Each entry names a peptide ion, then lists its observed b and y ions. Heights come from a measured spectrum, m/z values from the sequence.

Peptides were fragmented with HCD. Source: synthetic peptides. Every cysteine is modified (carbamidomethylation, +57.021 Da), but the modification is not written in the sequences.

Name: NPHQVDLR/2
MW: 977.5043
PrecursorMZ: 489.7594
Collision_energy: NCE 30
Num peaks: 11
175.1190 5 y1
212.1030 2 b2
288.2030 88 y2
349.1619 3 b3
384.2116 100 y6^2
403.2299 3 y3
432.7379 10 y7^2
502.2984 12 y4
630.3569 34 y5
691.3158 3 b6
767.4158 12 y6

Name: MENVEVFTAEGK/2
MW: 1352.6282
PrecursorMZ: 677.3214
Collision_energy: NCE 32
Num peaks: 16
147.1128 3 y1
204.1343 24 y2
261.0904 71 b2
333.1768 18 y3
375.1333 73 b3
404.2140 27 y4
474.2017 12 b4
505.2617 32 y5
603.2443 6 b5
652.3301 63 y6
702.3127 2 b6
751.3985 50 y7
880.4411 100 y8
979.5095 29 y9
1093.5524 48 y10
1222.5950 12 y11

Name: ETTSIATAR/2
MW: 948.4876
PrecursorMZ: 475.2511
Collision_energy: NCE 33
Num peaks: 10
175.1190 14 y1
231.0975 5 b2
246.1561 6 y2
347.2037 21 y3
418.2408 100 y4
419.1772 1 b4
531.3250 39 y5
618.3569 50 y6
719.4046 44 y7
820.4523 2 y8

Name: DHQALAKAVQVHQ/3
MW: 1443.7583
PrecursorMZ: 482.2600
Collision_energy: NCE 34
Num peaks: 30
147.0764 49 y1
253.0931 100 b2
284.1353 69 y2
305.6690 1 y5^2
381.1517 37 b3
383.2037 20 y3
405.2350 10 y7^2
418.2247 11 b8^2
440.7536 4 y8^2
452.1888 54 b4
467.7589 4 b9^2
497.2956 4 y9^2
511.2623 18 y4
531.7881 6 b10^2
532.8142 9 y10^2
565.2729 31 b5
581.3224 4 b11^2
596.8435 8 y11^2
610.3307 26 y5
636.3100 29 b6
649.8518 2 b12^2
665.3729 2 y12^2
681.3679 37 y6
764.4050 2 b7
809.4628 7 y7
835.4421 2 b8
880.4999 5 y8
934.5105 2 b9
993.5840 2 y9
1062.5691 2 b10

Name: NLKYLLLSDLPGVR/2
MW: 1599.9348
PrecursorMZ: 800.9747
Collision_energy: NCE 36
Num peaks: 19
175.1190 15 y1
228.1343 17 b2
331.2088 2 y3
356.2292 8 b3
428.2616 29 y4
519.2925 27 b4
541.3456 100 y5
587.3475 2 b10^2
632.3766 11 b5
656.3726 10 y6
687.4112 4 y12^2
743.4046 37 y7
745.4607 5 b6
856.4887 49 y8
858.5447 2 b7
969.5728 58 y9
1082.6569 59 y10
1245.7201 70 y11
1373.8151 11 y12

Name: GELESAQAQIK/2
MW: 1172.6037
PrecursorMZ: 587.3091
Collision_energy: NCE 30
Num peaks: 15
147.1128 11 y1
187.0713 48 b2
260.1969 9 y2
300.1554 28 b3
388.2554 7 y3
429.1980 6 b4
459.2926 22 y4
494.2771 6 y9^2
516.2300 2 b5
587.3511 24 y5
658.3882 27 y6
745.4203 100 y7
786.3629 1 b8
874.4629 58 y8
987.5469 18 y9

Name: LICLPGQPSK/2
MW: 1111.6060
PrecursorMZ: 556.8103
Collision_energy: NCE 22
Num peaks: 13
147.1128 1 y1
227.1754 53 b2
307.1689 1 y6^2
331.1976 15 y3
387.2061 58 b3
443.7262 59 y8^2
500.2901 26 b4
516.2776 4 y5
613.3304 100 y6
726.4145 24 y7
782.4229 4 b7
886.4451 72 y8
999.5292 1 y9

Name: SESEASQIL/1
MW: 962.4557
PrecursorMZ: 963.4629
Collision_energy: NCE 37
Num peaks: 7
132.1019 8 y1
217.0819 100 b2
245.1860 6 y2
304.1139 24 b3
433.1565 10 b4
504.1936 9 b5
591.2256 5 b6

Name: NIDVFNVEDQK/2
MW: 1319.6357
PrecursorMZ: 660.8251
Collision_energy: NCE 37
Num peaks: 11
147.1128 75 y1
228.1343 100 b2
275.1714 53 y2
343.1612 80 b3
390.1983 61 y3
519.2409 100 y4
618.3093 32 y5
732.3522 52 y6
879.4207 55 y7
978.4891 17 y8
1093.5160 42 y9

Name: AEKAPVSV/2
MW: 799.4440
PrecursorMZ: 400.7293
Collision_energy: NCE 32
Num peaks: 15
118.0863 68 y1
201.0870 14 b2
205.1183 100 y2
249.1396 6 b5^2
304.1867 2 y3
329.1819 17 b3
342.1898 2 b7^2
400.2191 59 b4
401.2395 22 y4
472.2766 5 y5
497.2718 19 b5
596.3402 18 b6
600.3715 16 y6
683.3723 7 b7
729.4141 3 y7

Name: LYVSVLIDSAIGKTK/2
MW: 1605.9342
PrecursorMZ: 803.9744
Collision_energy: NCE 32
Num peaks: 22
147.1128 8 y1
248.1605 10 y2
277.1547 100 b2
376.2231 16 b3
433.2769 32 y4
463.2551 14 b4
523.3162 7 y10^2
546.3610 13 y5
562.3235 12 b5
572.8505 3 y11^2
616.3665 17 y12^2
617.3981 8 y6
665.9006 24 y13^2
675.4076 7 b6
704.4301 35 y7
747.4323 6 y14^2
819.4570 58 y8
932.5411 76 y9
1045.6252 99 y10
1144.6936 28 y11
1231.7256 73 y12
1330.7941 26 y13

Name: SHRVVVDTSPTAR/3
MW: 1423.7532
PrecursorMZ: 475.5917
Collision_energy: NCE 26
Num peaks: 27
175.1190 3 y1
222.6319 40 y4^2
225.0982 6 b2
240.6375 6 b4^2
246.1561 2 y2
266.1479 10 y5^2
290.1717 39 b5^2
316.6718 2 y6^2
339.7059 29 b6^2
347.2037 8 y3
381.1993 2 b3
397.2194 54 b7^2
444.2565 100 y4
447.7432 38 b8^2
473.2536 10 y9^2
480.2677 6 b4
491.2592 17 b9^2
531.2885 26 y5
579.3362 15 b5
600.8384 8 y11^2
632.3362 18 y6
678.4045 7 b6
747.3632 19 y7
793.4315 9 b7
846.4316 6 y8
894.4792 4 b8
981.5112 4 b9

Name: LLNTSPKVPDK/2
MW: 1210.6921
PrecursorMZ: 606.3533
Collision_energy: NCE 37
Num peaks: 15
147.1128 29 y1
227.1754 35 b2
262.1397 17 y2
341.2183 9 b3
359.1925 100 y3
385.7240 3 y7^2
458.2609 16 y4
493.2693 11 y9^2
529.2980 2 b5
549.8113 3 y10^2
683.4086 41 y6
770.4407 22 y7
853.5142 8 b8
871.4883 11 y8
985.5313 36 y9